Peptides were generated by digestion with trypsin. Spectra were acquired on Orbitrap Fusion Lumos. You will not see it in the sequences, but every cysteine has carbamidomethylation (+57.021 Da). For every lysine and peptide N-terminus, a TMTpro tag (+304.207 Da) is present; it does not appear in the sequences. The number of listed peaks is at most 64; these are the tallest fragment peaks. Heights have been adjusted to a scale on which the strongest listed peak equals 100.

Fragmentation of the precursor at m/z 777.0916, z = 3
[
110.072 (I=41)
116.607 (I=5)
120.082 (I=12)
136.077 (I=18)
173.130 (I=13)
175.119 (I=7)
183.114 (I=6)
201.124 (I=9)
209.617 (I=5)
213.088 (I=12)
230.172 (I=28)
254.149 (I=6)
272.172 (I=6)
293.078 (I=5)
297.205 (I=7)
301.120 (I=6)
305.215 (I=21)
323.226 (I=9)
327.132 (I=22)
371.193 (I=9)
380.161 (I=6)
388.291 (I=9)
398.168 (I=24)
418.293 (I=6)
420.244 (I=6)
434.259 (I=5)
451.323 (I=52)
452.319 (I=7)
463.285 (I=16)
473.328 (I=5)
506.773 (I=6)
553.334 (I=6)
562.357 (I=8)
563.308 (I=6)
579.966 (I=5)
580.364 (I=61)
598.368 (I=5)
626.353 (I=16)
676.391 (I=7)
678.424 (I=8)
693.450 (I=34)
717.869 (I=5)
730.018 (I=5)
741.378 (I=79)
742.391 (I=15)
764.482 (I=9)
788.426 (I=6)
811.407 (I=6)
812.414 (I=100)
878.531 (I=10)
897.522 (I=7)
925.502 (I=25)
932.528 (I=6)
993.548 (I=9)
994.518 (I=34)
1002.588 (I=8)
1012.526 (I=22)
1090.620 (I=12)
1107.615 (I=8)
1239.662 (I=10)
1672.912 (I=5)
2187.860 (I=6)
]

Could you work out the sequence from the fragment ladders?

Neutral mass 2328.253 Da (precursor m/z 777.0916, 3+).

y series (read from the C-terminus; start 19.018, water plus a proton):
y1 451.323: +432.305 = K(+304.21)
y2 580.364: +129.041 = E
y3 693.450: +113.086 = L/I
y4 764.482: +71.032 = A
y5 878.531: +114.049 = N
y6 993.548: +115.017 = D
y7 1090.620: +97.072 = P
From the end of the y ladder to the whole peptide (MH+): 1238.64 = a gap of unknown composition

b ions in order from the N-terminus, measured from a proton (1.007):
b2 463.285: +462.278 = perhaps A + S, or G + T, after taking off the terminal +304.21 (order unknown)
b3 626.353: +163.068 = Y
b4 741.378: +115.025 = D
b5 812.414: +71.036 = A
b6 925.502: +113.088 = L/I
b7 1012.526: +87.024 = S
b9 1239.662: +227.136 = perhaps A + R, or L/I + N, or Q + V (order unknown)

So far the sequence reads (462.278 Da)YDALS(227.136 Da)PDNALEK, with masses in place of the unread parts. Any L could be I.

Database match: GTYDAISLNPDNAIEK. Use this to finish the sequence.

- [TMTpro]-GT: calculated 462.276, observed 462.278
- LN: calculated 227.127, observed 227.136
Its calculated mass is 2328.246 Da, and the precursor gives 2328.253.

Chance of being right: 99%
Marked peaks: imm(Y) 136.077; internal IS-28 173.130; internal IS-18 183.114; internal IS 201.124; internal PD 213.088; whole tag 305.215; internal NPD 327.132; internal PDNA 398.168; y1 451.323; b2 463.285; y2-18 562.357; y2 580.364; b3 626.353; y3 693.450; b4 741.378; y4 764.482; b5 812.414; y5 878.531; b6 925.502; y6 993.548; b7-18 994.518; b7 1012.526; y7 1090.620; b8-18 1107.615; b9 1239.662